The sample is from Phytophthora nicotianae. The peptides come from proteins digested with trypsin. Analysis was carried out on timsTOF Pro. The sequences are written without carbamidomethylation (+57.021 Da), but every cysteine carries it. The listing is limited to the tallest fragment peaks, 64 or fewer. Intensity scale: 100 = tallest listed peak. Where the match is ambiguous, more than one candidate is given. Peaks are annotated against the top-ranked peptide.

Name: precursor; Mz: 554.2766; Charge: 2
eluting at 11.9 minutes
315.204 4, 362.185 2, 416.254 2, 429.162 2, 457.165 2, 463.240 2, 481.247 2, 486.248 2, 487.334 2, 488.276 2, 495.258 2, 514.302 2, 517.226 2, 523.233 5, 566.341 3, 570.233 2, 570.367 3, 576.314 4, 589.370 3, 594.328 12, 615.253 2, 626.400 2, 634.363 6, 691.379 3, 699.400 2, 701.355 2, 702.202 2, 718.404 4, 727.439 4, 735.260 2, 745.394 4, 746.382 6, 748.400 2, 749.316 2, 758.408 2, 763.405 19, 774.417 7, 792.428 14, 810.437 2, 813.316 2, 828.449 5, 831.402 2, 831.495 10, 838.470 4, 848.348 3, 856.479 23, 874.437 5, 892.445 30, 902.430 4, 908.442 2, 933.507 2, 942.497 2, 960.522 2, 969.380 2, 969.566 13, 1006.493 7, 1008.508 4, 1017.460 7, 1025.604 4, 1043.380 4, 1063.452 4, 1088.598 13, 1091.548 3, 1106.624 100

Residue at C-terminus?
Lysine, written K.

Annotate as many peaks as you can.
457.165,b4-NH3
570.367,y5-CH4SO
634.363,y5
735.260,b6
745.394,y6-H2O
746.382,y6-NH3
763.405,y6
828.449,y7-CH4SO
848.348,b7
874.437,y7-H2O
892.445,y7
942.497,y8-CH4SO
1006.493,y8

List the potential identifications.
1. TNEEM(+15.99)NILK (0.99)
Probable second peptide in the scan: HLETLPTPAK, 2+, precursor 553.82. Ions: y3 315.204, y4 416.254, b5 594.328, b6 691.379, y7 727.439, b7 792.428, y8 856.479, b9 960.522, y9 969.566